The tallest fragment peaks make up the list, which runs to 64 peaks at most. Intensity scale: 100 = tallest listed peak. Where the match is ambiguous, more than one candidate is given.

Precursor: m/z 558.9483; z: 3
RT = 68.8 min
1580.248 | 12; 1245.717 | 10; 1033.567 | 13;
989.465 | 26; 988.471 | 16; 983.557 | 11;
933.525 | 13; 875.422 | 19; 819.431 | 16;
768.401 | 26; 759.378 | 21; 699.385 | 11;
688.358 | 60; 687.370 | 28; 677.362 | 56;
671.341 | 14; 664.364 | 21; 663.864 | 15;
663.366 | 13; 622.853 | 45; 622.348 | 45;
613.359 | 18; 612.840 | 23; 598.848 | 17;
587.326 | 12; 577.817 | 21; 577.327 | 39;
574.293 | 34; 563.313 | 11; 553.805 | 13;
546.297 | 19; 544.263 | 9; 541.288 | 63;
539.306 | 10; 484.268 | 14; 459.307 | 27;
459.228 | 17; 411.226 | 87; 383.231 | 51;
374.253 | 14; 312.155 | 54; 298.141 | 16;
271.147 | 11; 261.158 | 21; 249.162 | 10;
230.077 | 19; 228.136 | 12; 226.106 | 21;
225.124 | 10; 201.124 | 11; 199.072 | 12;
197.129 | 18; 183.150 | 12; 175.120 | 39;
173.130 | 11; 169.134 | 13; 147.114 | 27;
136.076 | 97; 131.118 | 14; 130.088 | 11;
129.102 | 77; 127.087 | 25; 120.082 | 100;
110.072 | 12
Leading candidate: (+26.02)-LGDVYINDAFGTAHR (strong, 90%)
Mass error: +4.1 ppm
Bonds covered: 10 of 14
Organism: Pogona vitticeps
Observed mass: 1673.823 Da
Explained peaks:
  175.12 y1 +R
  484.27 y4 +TAH
  541.29 y5 +G
  271.15 y5^2
  688.36 y6 +F
  759.38 y7 +A
  988.47 y9 +ND
  197.13 b2 +(+26.02)-LG
  312.16 b3 +D
  411.23 b4 +V
  574.29 b5 +Y
  687.37 b6 +I
  671.34 y6-17
  169.13 a2
  383.23 a4
  546.30 a5
  228.14 int IN
  230.08 int ND
  110.07 Imm-H
  120.08 Imm-F
  136.08 Imm-Y

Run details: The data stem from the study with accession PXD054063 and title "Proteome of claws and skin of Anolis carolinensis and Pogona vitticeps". Organisms in this study: Anolis carolinensis and Pogona vitticeps. Experimental condition: material: back skin. Enzymatic digestion was performed using trypsin. Tandem mass spectra were obtained on Orbitrap Exploris 480 by means of HCD fragmentation.